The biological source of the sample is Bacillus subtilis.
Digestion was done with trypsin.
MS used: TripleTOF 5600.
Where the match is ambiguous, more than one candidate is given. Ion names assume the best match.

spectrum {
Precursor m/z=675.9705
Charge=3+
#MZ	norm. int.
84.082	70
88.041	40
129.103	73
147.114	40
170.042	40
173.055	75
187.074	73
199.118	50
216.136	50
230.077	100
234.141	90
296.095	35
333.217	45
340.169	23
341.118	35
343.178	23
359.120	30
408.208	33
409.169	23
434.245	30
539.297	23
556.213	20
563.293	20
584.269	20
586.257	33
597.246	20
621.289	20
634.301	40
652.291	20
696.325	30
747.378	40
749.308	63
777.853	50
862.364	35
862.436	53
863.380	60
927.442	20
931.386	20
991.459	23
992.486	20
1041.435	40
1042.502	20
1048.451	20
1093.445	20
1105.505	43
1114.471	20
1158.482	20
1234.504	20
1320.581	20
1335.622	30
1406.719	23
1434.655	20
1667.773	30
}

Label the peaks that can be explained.
y1 +K = 147.114, y2 +S = 234.141, y3 +V = 333.217, y5 +ET = 563.293, y12 2+ = 696.325, y13 2+ +Y = 777.853, y14 +L = 1667.773, y16 2+ +GE = 927.442, b2 +DG = 173.055, b3 +G = 230.077, b4 +E = 359.120, b10 = 1105.505, y1-H2O = 129.103, y2-H2O = 216.136, b17-H2O 2+ = 931.386, a1 = 88.041, immonium K-NH3 = 84.082

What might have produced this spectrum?
DGGELYQRADDNEETVSK (firm, 99%)

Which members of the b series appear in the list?
b2, b3, b4 and b10.

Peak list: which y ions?
y1, y2, y3, y5, y12, y13, y14 and y16.

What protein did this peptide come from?
Adenylate kinase (adk, P16304), residues 153 to 170.